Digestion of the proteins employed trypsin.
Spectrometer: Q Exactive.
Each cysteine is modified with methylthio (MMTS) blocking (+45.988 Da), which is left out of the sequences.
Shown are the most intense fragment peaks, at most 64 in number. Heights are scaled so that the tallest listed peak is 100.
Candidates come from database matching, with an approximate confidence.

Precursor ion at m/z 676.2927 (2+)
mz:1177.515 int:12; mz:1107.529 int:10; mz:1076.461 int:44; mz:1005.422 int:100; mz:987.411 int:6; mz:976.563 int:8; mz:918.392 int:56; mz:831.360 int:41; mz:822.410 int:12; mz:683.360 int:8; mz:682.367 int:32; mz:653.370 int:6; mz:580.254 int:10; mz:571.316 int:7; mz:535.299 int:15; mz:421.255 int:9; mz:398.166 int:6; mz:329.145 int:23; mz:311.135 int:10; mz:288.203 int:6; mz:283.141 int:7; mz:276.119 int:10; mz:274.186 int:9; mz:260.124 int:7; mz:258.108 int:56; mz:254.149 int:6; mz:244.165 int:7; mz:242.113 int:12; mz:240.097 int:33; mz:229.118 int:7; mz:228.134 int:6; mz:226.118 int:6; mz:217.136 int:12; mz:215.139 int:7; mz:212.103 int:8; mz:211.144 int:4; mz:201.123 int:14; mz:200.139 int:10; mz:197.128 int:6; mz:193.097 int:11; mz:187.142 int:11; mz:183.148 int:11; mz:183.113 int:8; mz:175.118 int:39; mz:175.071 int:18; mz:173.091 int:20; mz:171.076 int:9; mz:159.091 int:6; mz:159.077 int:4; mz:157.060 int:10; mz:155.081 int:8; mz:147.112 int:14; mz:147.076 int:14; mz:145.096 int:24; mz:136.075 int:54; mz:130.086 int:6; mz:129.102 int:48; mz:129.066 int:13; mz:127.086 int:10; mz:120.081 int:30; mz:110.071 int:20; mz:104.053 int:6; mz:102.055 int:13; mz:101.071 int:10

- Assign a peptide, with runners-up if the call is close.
  SSTASSCFNFVR
Estimated probability: 99%

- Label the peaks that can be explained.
  - 175.118: y(1)
- 274.186: y(2)
- 421.255: y(3)
- 535.299: y(4)
- 682.367: y(5)
- 831.360: y(6)
- 918.392: y(7)
- 1005.422: y(8)
- 1076.461: y(9)
- 1177.515: y(10)
- 175.071: b(2)
- 276.119: b(3)
- 987.411: y(8)-H2O
- 580.254: y(10)-H2O²⁺
- 157.060: b(2)-H2O
- 258.108: b(3)-H2O
- 329.145: b(4)-H2O
- 147.076: a(2)
- 145.096: int. TA-CO
- 155.081: int. TA-H2O
- 159.077: int. AS
- 173.091: int. TA
- 242.113: int. STA-H2O
- 260.124: int. STA
- 120.081: Imm-F

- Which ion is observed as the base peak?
  m/z 1005.422 is assigned as y(8), that is, the last 8 residues (SSCFNFVR), charge 1+.

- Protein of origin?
  Probable transporter AQR1 (AQR1, P53943), residues 493 to 504.

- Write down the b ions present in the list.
  b2 and b3.

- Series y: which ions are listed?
  y1, y2, y3, y4, y5, y6, y7, y8, y9 and y10.